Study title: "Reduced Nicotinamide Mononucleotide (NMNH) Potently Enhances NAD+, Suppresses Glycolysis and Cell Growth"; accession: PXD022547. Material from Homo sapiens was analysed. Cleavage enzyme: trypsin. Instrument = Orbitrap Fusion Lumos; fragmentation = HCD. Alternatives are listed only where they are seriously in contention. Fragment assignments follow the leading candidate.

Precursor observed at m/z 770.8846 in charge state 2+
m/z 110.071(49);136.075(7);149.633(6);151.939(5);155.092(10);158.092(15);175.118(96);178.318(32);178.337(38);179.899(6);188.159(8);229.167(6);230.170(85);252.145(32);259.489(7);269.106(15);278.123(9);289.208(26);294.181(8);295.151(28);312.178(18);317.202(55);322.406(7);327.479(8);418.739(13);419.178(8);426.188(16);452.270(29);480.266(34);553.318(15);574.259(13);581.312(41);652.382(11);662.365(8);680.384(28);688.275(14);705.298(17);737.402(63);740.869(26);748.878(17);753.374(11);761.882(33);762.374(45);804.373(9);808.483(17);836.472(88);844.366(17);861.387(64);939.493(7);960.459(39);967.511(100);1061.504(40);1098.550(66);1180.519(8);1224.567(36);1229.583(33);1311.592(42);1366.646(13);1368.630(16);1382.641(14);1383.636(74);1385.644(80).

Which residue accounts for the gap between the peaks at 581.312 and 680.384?
Here the gap is 99.072, a match for valine (V) with its residue mass of 99.068.

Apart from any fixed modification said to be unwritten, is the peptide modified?
Yes, this peptide has a TMT 6/10/11-plex tag on the N-terminus.

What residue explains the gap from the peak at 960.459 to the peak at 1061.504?
The interval measures 101.045 and matches threonine (T), residue mass 101.048.

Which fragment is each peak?
110.071 imm H
136.075 imm Y
158.092 y1-NH3+
175.118 y1+
230.170 tag ion
269.106 internal MH
289.208 a1+
295.151 y2-NH3+
312.178 y2+
317.202 b1+
419.178 internal GVMM
426.188 y3-NH3+
452.270 a2+
480.266 b2+
553.318 a3+
574.259 y4+
581.312 b3+
652.382 a4+
662.365 b4-H2O+
680.384 b4+
688.275 y5-NH3+
705.298 y5+
737.402 b5+
761.882 parent-H2O++
762.374 parent-NH3++
804.373 y6+
836.472 b6+
844.366 y7-NH3+
861.387 y7+
960.459 y8+
967.511 b7+
1061.504 y9+
1098.550 b8+
1224.567 y10+
1229.583 b9+
1366.646 b10+

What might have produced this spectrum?
1. [TMT6plex]-SYTVGVMMMHR (confidence 99%)

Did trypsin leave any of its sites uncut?
None were missed.

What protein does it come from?
Serpin H1 (SERPINH1, P50454), residues 229 to 239.